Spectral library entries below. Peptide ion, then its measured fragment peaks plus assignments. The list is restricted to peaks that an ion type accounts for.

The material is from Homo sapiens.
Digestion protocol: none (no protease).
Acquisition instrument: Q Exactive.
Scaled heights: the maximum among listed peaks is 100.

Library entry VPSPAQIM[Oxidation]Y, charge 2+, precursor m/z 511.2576
136.0757 ... 88 <Imm-Y>, 169.1338 ... 11 <a2>
182.0811 ... 78 <y1>, 197.1292 ... 19 <b2>
265.1185 ... 18 <y2-CH4SO>, 297.1559 ... 19 <int. PAQ>
329.1173 ... 22 <y2>, 410.2399 ... 12 <int. PAQI>
452.2475 ... 12 <b5>, 481.2402 ... 15 <int. PSPAQ>
580.3094 ... 100 <b6>, 594.3259 ... 22 <int. PSPAQI>
665.3988 ... 14 <a7>, 676.3768 ... 16 <b7-NH3>
693.3921 ... 86 <b7>, 738.3566 ... 13 <y6>
761.3829 ... 15 <y7-CH4SO>
Certainty: high, 99%

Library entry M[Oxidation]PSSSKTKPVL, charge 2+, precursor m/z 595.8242
181.0967 ... 6 <b2-CH4SO>, 217.1004 ... 3 <a2>
245.0951 ... 9 <b2>, 268.1291 ... 1 <b3-CH4SO>
328.2223 ... 16 <y3>, 332.1266 ... 2 <b3>
456.3176 ... 3 <y4>, 557.3633 ... 3 <y5>
570.2872 ... 2 <b6-CH4SO>, 634.2853 ... 1 <b6>
671.3345 ... 1 <b7-CH4SO>, 685.4567 ... 2 <y6>
735.3309 ... 2 <b7>, 772.4922 ... 5 <y7>
799.4293 ... 8 <b8-CH4SO>, 841.5135 ... 1 <y8-H2O>
845.4178 ... 2 <b8-H2O>, 859.5219 ... 9 <y8>
863.4271 ... 10 <b8>, 896.4797 ... 3 <b9-CH4SO>
928.5413 ... 7 <y9-H2O>, 932.4817 ... 2 <a9>
946.5560 ... 20 <y9>, 960.4796 ... 3 <b9>
995.5492 ... 19 <b10-CH4SO>, 1031.5469 ... 2 <a10>
1041.5376 ... 9 <b10-H2O>, 1043.6093 ... 21 <y10>
1059.5496 ... 16 <b10>, 1190.6423 ... 100 <precursor>
Certainty: high, 99%

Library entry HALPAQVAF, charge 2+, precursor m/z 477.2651
166.0862 ... 17 <y1>, 209.1032 ... 5 <b2>
210.1238 ... 6 <b4++>, 237.1234 ... 7 <y2>
245.6427 ... 5 <b5++>, 297.1561 ... 3 <int. PAQ>
304.1772 ... 6 <b3-H2O>, 322.1871 ... 14 <b3>
410.2414 ... 3 <int. LPAQ>, 490.2773 ... 25 <b5>
590.3397 ... 4 <a6>, 600.3271 ... 3 <b6-H2O>
618.3367 ... 100 <b6>, 689.4081 ... 6 <a7>
717.4033 ... 15 <b7>
Certainty: high, 99%

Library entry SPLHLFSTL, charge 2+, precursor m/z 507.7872
120.0782 ... 19 <Imm-F>, 132.1017 ... 77 <y1>
157.0972 ... 18 <a2>, 161.0917 ... 7 <int. ST-CO>
171.0762 ... 7 <int. ST-H2O>, 185.0920 ... 17 <b2>
189.0869 ... 13 <int. ST>, 215.1388 ... 11 <y2-H2O>
233.1487 ... 37 <y2>, 251.1498 ... 19 <int. LH>
298.1761 ... 5 <b3>, 364.2341 ... 10 <int. LHL>
398.2187 ... 10 <int. HLF>, 407.2395 ... 12 <a4>
417.2250 ... 5 <b4-H2O>, 435.2341 ... 35 <b4>
461.2874 ... 12 <int. PLHL>, 520.3267 ... 16 <a5>
530.3080 ... 10 <b5-H2O>, 548.3184 ... 71 <b5>
608.3561 ... 17 <int. PLHLF>, 667.3915 ... 45 <a6>
677.3770 ... 26 <b6-H2O>, 695.3865 ... 100 <b6>
754.4248 ... 9 <a7>, 764.4102 ... 70 <b7-H2O>
782.4148 ... 37 <b7>, 855.4725 ... 8 <a8>
865.4562 ... 36 <b8-H2O>, 883.4683 ... 17 <b8>
Certainty: high, 99%